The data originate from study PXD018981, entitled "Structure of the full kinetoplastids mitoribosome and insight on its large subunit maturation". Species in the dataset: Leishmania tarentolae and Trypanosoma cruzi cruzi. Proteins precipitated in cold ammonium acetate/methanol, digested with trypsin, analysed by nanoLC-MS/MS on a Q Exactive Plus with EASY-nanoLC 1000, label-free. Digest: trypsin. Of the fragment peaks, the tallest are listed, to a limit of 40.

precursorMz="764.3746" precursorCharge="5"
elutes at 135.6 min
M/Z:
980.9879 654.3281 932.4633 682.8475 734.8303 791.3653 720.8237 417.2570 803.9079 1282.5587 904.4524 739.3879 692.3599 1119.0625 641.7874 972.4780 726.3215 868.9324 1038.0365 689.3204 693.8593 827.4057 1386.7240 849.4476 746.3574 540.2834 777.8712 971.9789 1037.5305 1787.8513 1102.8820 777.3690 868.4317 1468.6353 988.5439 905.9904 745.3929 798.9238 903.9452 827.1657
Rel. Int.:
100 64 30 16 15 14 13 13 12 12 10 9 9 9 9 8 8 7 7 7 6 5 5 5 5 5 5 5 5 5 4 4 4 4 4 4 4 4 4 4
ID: TGIQDLGHNWC(cam)WLYLPGAEELGIDREVYDNKR, probability 0.90
Theoretical neutral mass: 3816.8318 Da; Precursor mass error: +1.2 ppm; Intensity explained: 78%; Cleavages seen: 14 of 31; Measured neutral mass: 3816.837 Da
Peak identities:
  980.9879 y17++
  654.3281 y10++
  932.4633 y16++
  682.8475 y11++
  734.8303 b12++
  791.3653 b13++
  417.2570 y3+
  803.9079 y13++
  1282.5587 b11+
  739.3879 y12++
  1119.0625 y19++
  641.7874 b11++
  972.4780 y17-NH3++
  726.3215 b12-NH3++
  868.9324 y14++ iso1
  1038.0365 y18++ iso1
  540.2834 y8++
  971.9789 y17-H2O++
  1037.5305 y18++
  868.4317 y14++
  1468.6353 b12+
  903.9452 y15++